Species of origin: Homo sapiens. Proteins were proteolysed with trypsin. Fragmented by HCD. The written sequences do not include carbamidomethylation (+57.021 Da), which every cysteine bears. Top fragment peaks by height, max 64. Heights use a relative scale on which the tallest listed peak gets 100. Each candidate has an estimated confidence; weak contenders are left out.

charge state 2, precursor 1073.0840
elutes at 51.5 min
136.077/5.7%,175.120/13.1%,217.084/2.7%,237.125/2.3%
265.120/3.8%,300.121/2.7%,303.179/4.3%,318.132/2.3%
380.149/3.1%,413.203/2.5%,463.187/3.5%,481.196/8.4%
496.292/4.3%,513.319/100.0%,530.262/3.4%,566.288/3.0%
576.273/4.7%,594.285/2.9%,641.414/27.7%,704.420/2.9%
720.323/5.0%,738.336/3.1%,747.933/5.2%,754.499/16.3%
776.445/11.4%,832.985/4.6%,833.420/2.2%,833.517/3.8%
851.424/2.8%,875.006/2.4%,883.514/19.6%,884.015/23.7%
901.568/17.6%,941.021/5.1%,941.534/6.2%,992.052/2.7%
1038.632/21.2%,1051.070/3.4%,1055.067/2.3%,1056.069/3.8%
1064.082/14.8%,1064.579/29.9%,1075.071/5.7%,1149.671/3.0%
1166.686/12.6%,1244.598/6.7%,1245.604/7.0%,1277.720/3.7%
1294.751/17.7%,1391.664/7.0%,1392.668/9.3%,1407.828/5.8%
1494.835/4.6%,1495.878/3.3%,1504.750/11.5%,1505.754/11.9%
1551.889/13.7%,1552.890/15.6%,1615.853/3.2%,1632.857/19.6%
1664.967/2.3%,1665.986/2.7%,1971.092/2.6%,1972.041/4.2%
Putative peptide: YTDTLGSIQQHFLKPLQR, 0.99
Precursor mass error: +7.3 ppm
Explained intensity: 91%
Backbone bonds with an ion: 15 of 17
Protein match: Proto-oncogene vav (VAV1, P15498)
Precursor neutral mass: 2144.153 Da
Residues whose order the peaks leave open: Y1-T2, P15-L16
What each peak is: 136.077 -> imm. Y | 175.120 -> y1 | 217.084 -> int. TD | 237.125 -> a2 | 265.120 -> b2 | 300.121 -> int. TDT-H2O | 303.179 -> y2 | 318.132 -> int. TDT | 380.149 -> b3 | 463.187 -> b4-H2O | 481.196 -> b4 | 496.292 -> y4-NH3 | 513.319 -> y4 | 566.288 -> a5 | 576.273 -> b5-H2O | 594.285 -> b5 | 641.414 -> y5 | 704.420 -> y11^2 | 720.323 -> b7-H2O | 738.336 -> b7 | 747.933 -> y12^2 | 754.499 -> y6 | 776.445 -> y13^2 | 832.985 -> y14^2 | 833.420 -> b8-H2O | 851.424 -> b8 | 875.006 -> y15-NH3^2 | 883.514 -> y15^2 | 884.015 -> y15^2+i | 901.568 -> y7 | 941.021 -> y16^2 | 1038.632 -> y8 | 1064.082 -> prec-H2O^2 | 1064.579 -> prec-NH3^2 | 1149.671 -> y9-NH3 | 1166.686 -> y9 | 1244.598 -> b11 | 1245.604 -> b11+i | 1277.720 -> y10-NH3 | 1294.751 -> y10 | 1391.664 -> b12 | 1392.668 -> b12+i | 1407.828 -> y11 | 1504.750 -> b13 | 1505.754 -> b13+i | 1551.889 -> y13 | 1552.890 -> y13+i | 1632.857 -> b14 | 1664.967 -> y14